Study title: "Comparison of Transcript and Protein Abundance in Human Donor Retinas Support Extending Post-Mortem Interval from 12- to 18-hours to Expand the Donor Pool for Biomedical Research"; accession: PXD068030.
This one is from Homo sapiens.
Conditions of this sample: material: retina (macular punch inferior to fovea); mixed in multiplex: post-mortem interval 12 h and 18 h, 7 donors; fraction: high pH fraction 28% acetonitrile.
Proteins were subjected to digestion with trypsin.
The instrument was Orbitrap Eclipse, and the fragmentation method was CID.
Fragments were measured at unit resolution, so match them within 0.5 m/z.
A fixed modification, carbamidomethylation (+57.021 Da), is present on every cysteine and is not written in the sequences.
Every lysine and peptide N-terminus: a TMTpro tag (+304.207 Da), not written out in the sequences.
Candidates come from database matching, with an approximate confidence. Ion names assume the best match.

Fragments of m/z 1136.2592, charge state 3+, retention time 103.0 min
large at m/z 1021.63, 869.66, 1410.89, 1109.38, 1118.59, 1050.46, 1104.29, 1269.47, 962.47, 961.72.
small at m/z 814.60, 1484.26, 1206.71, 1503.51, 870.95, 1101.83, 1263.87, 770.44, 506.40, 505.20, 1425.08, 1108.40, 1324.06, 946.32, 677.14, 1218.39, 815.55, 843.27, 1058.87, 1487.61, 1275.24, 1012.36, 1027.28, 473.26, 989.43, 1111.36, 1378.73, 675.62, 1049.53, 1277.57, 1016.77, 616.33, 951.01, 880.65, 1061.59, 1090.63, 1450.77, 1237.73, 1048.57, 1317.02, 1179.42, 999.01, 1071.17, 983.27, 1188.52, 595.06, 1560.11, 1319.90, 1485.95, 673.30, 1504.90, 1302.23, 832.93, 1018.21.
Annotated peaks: y(4) 473.26; y(7) 814.60; y(8) 961.72; y(9) 1048.57; y(24)++ 1269.47; b(5) 770.44; b(6) 869.66; b(15)++ 843.27; b(17)++ 951.01
Likeliest peptide: TVPPAVPGVTFLSGGQSEEEASFNLNAINR selected as M+1
How sure: 30%
Other possibilities: TVPPAVPGVTFLSGGQSEEEASFNLN[+0.9840]AINR (prob. 25%); TVPPAVPGVTFLSGGQSEEEASFN[+0.9840]LNAINR (prob. 25%)